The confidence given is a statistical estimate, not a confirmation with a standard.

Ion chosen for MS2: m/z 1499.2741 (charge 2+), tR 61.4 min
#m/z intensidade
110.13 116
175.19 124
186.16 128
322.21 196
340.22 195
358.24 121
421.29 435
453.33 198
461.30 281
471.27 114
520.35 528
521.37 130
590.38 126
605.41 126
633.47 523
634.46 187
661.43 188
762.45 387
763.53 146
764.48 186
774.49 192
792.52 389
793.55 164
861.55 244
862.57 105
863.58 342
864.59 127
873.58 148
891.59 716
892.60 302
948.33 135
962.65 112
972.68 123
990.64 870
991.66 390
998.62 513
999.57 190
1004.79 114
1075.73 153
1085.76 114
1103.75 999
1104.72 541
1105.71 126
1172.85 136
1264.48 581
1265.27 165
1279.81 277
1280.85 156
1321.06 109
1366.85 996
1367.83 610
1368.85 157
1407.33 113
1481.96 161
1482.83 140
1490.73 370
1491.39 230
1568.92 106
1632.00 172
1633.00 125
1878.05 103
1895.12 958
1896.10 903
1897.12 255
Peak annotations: y(1) = 175.19, y(4) = 461.30, y(5) = 590.38, y(6) = 661.43, y(7) = 762.45, y(8) = 861.55, y(9) = 998.62, y(12) = 1279.81, y(13) = 1366.85, y(14) = 1481.96, y(15) = 1568.92, y(18) = 1895.12, y(18)++ = 948.33, y(19)++ = 1004.79, y(24)++ = 1264.48, y(25)++ = 1321.06, b(2) = 186.16, b(4) = 358.24, b(5) = 471.27, b(8) = 792.52, b(9) = 891.59, b(10) = 990.64, b(11) = 1103.75, b(16) = 1632.00, y(18)-NH3 = 1878.05, b(4)-H2O = 340.22, b(5)-H2O = 453.33, b(8)-H2O = 774.49, b(9)-H2O = 873.58, b(10)-H2O = 972.68, b(11)-H2O = 1085.76, a(8) = 764.48, a(9) = 863.58, a(10) = 962.65, a(11) = 1075.73, parent-H2O++ = 1490.73, immonium H = 110.13, y(7) M+1 = 763.53, b(8) M+1 = 793.55, y(8) M+1 = 862.57, b(9) M+1 = 892.60, b(10) M+1 = 991.66, y(9) M+1 = 999.57, b(11) M+1 = 1104.72, y(12) M+1 = 1280.85, y(13) M+1 = 1367.83, y(14) M+1 = 1482.83, b(16) M+1 = 1633.00, y(18) M+1 = 1896.10
Leading candidate: GQATLPSHVVLPQTSDSPAIHVTAEASQR
Reliability: 99%
Theoretical neutral mass: 2996.5316 Da; Precursor mass error: +0.7 ppm; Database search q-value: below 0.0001; Protein's organism: Toxoplasma gondii; Order taken from the database: G1-Q2, A3-T4, P6-H8, P12-T14, P18-I20, A26-Q28

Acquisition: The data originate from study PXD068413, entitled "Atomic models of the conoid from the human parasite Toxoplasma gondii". Sample origin: Toxoplasma gondii. Cleavage enzyme: trypsin. Instrument | Orbitrap Eclipse. Low-resolution MS/MS; allow 0.5 m/z on fragment masses.